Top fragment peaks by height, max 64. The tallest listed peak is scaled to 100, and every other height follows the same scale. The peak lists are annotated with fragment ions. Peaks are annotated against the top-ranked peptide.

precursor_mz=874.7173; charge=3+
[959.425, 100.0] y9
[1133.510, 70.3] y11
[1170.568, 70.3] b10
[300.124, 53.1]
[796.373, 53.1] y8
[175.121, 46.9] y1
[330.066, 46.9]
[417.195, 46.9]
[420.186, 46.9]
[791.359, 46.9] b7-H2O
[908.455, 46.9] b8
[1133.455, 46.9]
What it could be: {"EVQVSHEVDFM[Oxidation]TASSYGSGMSTTR": 0.60}
Observed mass: 2621.130 Da

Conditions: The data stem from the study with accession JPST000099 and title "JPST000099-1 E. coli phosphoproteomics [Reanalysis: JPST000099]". This one is from Escherichia coli. Experimental condition: extract: phosphopeptide enrichment. Digestion: trypsin. The measurements were made on TripleTOF 5600.